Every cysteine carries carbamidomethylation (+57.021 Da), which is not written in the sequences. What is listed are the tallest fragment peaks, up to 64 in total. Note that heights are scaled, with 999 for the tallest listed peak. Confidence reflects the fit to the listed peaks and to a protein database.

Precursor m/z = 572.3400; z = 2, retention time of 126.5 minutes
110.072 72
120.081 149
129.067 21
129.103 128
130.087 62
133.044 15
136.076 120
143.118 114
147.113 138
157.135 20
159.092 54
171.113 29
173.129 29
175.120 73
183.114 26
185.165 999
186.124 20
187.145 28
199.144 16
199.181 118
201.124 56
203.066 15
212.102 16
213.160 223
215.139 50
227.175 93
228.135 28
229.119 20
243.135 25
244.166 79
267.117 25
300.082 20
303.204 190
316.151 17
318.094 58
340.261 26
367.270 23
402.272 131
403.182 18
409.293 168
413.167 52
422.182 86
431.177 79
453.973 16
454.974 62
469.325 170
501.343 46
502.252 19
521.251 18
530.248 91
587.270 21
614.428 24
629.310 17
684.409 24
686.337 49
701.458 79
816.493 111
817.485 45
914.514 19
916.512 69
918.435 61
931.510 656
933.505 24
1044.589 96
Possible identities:
#1 VIDDSLVVGVK - 90%
Mods: none
Chemical formula: C51H90N12O17
Error: +9.4 ppm
Share of listed intensity explained: 61%
Backbone bonds with an ion: 9 of 10
Organism: Homo sapiens
Order not shown by the fragments: G9-V10
Assignments:
y1-H2O 129.103
y1-NH3 130.087
y1 147.113
internal-SL-CO 173.129
internal-SL-H2O 183.114
a2 185.165
internal-VV 199.144
internal-SL 201.124
internal-DS 203.066
b2 213.160
internal-ID 229.119
internal-DDS-H2O 300.082
y3 303.204
internal-DSL 316.151
internal-DDS 318.094
y4 402.272
internal-IDDS 431.177
y5 501.343
a5 502.252
b5 530.248
y6 614.428
y7 701.458
y8 816.493
y9 931.510
y10 1044.589

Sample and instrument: organism=Homo sapiens. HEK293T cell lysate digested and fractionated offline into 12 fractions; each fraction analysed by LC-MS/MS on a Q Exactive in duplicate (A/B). Sample details: strain: HEK293T; material: cells; method: Q Exactive, data-dependent MS/MS. The digest was prepared with trypsin. The peptide ions were fragmented by HCD.